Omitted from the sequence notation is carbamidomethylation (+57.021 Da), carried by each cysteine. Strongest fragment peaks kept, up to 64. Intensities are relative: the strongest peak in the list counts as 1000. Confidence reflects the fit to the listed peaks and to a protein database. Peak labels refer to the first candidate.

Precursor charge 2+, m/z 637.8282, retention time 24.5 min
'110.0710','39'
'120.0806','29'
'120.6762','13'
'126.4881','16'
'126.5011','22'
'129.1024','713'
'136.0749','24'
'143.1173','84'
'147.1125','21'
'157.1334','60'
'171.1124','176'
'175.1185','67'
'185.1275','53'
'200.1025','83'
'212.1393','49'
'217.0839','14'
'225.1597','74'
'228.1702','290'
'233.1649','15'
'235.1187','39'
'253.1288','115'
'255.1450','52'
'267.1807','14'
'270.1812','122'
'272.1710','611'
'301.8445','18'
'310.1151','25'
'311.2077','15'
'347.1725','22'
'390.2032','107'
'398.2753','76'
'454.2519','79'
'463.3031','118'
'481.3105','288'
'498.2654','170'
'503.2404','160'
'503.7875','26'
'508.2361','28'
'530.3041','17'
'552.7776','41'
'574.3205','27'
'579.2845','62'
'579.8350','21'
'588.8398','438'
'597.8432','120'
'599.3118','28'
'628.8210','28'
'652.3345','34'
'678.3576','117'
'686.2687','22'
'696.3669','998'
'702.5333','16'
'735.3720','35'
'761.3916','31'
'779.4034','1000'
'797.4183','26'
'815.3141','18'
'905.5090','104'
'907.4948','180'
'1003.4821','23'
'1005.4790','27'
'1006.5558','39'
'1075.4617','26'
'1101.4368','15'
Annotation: 175.12 y_1, 272.17 y_2, 498.27 y_4, 599.31 y_5, 696.37 y_6, 1005.48 y_8, 503.24 y_8²⁺, 552.78 y_9²⁺, 171.11 b_2, 270.18 b_3, 398.28 b_4, 579.28 b_5, 1003.48 b_9, 255.15 y_2-NH3, 678.36 y_6-H2O, 779.40 y_7-H3PO4, 390.20 y_7-H3PO4²⁺, 907.49 y_8-H3PO4, 454.25 y_8-H3PO4²⁺, 1006.56 y_9-H3PO4, 503.79 y_9-H3PO4²⁺, 481.31 b_5-H3PO4, 905.51 b_9-H3PO4, 143.12 a_2, 588.84 precursor-H3PO4²⁺, 628.82 precursor-H2O²⁺, 228.17 internal VK, 310.12 internal KT[Phospho]
Peptide: GLVKT[Phospho]PTPEPR
Estimated confidence: near certain
Modified residues: phosphorylation on T5; Chemical formula: C53H92N15O19P; Calculated mass: 1273.6432 Da; Precursor mass error: -1.0 ppm; Share of listed intensity explained: 73%; Bonds covered: 8 of 10; Source protein: Gelsolin (SMACR_02222, A0A8S8ZRN0)

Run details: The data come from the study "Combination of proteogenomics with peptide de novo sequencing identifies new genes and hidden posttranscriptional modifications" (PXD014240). Material from Sordaria macrospora was analysed. The sample: strain: R19027 (wild type); genotype: wild type; genome: PRJNA391581; material: mycelium; time: 7 days; medium: BMM liquid medium; method: trypsin digestion, pH 8. Proteins were proteolysed with trypsin.